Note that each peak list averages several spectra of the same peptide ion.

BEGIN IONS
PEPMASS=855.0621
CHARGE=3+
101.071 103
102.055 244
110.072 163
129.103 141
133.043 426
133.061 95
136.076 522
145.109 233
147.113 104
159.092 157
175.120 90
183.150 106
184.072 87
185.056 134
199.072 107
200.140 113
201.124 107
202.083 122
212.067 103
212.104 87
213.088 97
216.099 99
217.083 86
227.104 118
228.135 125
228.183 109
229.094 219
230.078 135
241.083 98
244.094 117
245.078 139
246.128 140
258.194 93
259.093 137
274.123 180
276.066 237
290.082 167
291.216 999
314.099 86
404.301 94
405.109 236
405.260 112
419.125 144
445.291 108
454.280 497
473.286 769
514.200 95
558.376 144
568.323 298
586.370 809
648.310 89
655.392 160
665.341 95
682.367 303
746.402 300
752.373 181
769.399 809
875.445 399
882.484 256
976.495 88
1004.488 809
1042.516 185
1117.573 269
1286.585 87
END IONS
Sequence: [+144.1021]-LSQIC[+57.0215]EELC[+57.0215]DEC[+57.0215]LSNNYK[+144.1021]
Match confidence: very high
Formula: C100[13C]6H171N27[15N]2O38S3
Calculated mass: 2562.1644 Da
Share of listed intensity explained: 80%
Cleavages seen: 15 of 17
Ion assignments: 101.07 (imm(Q)), 102.06 (imm(E)), 133.04 (imm(C(cam))), 136.08 (imm(Y)), 145.11 (tag ion), 184.07 (int. SN-H2O), 201.12 (int. LS), 202.08 (int. SN), 216.10 (int. SQ), 217.08 (int. DE-CO), 229.09 (int. NN), 241.08 (int. EE-H2O), 245.08 (int. DE), 246.13 (int. IC[+57.0215]-CO), 258.19 (b1), 259.09 (int. EE), 274.12 (int. IC[+57.0215]), 276.07 (int. C[+57.0215]D), 290.08 (int. C[+57.0215]E), 291.22 (y1), 405.11 (int. C[+57.0215]DE), 419.13 (int. C[+57.0215]EE), 445.29 (a3), 454.28 (y2), 473.29 (b3), 558.38 (a4), 568.32 (y3), 586.37 (b4), 665.34 (y4-NH3), 682.37 (y4), 746.40 (b5), 752.37 (y5-NH3), 769.40 (y5), 875.45 (b6), 882.48 (y6), 976.50 (a7), 1004.49 (b7), 1042.52 (y7), 1117.57 (b8), 1286.59 (y9)

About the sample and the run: The sample under study is from Plasmodium falciparum. Note that fragmentation was by HCD.